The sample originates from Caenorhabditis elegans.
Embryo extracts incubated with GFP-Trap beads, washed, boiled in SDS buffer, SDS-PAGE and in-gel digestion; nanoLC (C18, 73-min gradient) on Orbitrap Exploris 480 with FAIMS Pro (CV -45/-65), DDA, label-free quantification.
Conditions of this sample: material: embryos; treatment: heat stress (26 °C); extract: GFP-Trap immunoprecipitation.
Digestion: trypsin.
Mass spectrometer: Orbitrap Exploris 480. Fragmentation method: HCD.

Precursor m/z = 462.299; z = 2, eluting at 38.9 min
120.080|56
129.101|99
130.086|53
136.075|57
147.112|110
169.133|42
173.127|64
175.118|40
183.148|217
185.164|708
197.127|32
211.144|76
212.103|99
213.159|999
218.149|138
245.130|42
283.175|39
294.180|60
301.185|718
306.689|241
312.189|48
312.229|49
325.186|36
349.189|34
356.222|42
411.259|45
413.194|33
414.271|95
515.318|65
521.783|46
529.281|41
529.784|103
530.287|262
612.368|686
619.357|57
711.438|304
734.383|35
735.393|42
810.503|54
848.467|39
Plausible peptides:
  IVVPTLPGK	0.99
Formula: C44H78N10O11; Monoisotopic mass: 922.5852 Da; Intensity explained: 80%; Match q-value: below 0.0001; Protein's organism: Caenorhabditis elegans
Assignments:
120.080|56 "unassigned"
129.101|99 "y1-H2O"
130.086|53 "y1-NH3"
136.075|57 "unassigned"
147.112|110 "y1"
169.133|42 "int VP-CO"
173.127|64 "unassigned"
175.118|40 "unassigned"
183.148|217 "int LP-CO"
185.164|708 "a2"
197.127|32 "int VP"
211.144|76 "int LP"
212.103|99 "unassigned"
213.159|999 "b2"
218.149|138 "unassigned"
245.130|42 "unassigned"
283.175|39 "y3-H2O"
294.180|60 "int PTL-H2O"
301.185|718 "y3"
306.689|241 "y6++"
312.189|48 "int PTL"
312.229|49 "b3"
325.186|36 "unassigned"
349.189|34 "unassigned"
356.222|42 "y7++"
411.259|45 "int VPTL"
413.194|33 "unassigned"
414.271|95 "y4"
515.318|65 "y5"
521.783|46 "unassigned"
529.281|41 "unassigned"
529.784|103 "unassigned"
530.287|262 "unassigned"
612.368|686 "y6"
619.357|57 "unassigned"
711.438|304 "y7"
734.383|35 "unassigned"
735.393|42 "unassigned"
810.503|54 "y8"
848.467|39 "unassigned"